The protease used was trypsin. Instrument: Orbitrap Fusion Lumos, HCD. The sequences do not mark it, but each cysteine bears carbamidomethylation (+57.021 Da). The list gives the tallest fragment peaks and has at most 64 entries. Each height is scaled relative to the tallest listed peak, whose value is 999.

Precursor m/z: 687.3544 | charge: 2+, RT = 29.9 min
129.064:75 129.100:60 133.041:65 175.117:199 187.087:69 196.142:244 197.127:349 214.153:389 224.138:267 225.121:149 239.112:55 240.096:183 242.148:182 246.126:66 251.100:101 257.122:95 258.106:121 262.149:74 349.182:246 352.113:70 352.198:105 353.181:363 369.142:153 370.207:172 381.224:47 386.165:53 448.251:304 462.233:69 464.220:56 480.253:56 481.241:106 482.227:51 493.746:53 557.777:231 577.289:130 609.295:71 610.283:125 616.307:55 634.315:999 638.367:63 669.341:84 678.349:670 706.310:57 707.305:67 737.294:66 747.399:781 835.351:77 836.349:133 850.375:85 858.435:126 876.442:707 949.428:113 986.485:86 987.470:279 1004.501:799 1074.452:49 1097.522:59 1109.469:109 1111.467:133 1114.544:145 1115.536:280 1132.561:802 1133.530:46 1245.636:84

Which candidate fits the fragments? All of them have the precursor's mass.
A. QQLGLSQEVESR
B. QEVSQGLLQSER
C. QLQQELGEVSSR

Answer: C

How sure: confident, 99%
Annotated peaks:
175.117 y1
214.153 a2
224.138 b2-H2O
225.121 b2-NH3
240.096 QE-H2O internal
242.148 b2
257.122 QQ internal
258.106 QE internal
262.149 y2
349.182 y3
352.198 b3-H2O
353.181 b3-NH3
370.207 b3
386.165 QQE internal
448.251 y4
480.253 b4-H2O
481.241 b4-NH3
493.746 y9-H2O++
557.777 y10-H2O++
577.289 y5
609.295 b5-H2O
610.283 b5-NH3
616.307 y6-H2O
634.315 y6
678.349 p-H2O++
747.399 y7
858.435 y8-H2O
876.442 y8
986.485 y9-H2O
987.470 y9-NH3
1004.501 y9
1114.544 y10-H2O
1115.536 y10-NH3
1132.561 y10
1245.636 y11